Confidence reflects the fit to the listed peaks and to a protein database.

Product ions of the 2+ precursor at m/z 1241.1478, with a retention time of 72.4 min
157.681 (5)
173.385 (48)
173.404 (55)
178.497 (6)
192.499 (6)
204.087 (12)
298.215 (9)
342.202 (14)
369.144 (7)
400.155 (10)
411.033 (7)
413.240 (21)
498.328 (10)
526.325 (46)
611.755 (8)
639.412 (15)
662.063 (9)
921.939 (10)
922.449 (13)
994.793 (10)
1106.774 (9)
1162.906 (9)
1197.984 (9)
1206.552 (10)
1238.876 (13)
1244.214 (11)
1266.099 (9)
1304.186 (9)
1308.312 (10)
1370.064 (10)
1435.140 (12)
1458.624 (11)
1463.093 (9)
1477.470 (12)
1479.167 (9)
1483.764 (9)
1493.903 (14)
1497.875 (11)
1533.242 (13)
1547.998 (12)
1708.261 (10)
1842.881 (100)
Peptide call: LDLLAIPDFAFGAMENLGAVTFR (weak)
What each peak is: internal LLA 298.22, b3 342.20, internal DLLA 413.24, a5 498.33, b5 526.33, b6 639.41, y17++ 921.94, y14 1483.76, y17 1842.88

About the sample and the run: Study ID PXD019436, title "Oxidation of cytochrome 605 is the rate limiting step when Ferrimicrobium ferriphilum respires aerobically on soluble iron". Sampled organism(s): Ferrimicrobium acidiphilum DSM 19497. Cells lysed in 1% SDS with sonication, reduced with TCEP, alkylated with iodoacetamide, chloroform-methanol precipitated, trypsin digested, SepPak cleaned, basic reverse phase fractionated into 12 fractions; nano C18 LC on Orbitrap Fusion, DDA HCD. Recorded for this sample: run type: fraction series; strain: DSM 19497; material: cells; fraction: basic reverse phase fraction 01. Cleavage enzyme: trypsin. Setup: Orbitrap Fusion, HCD.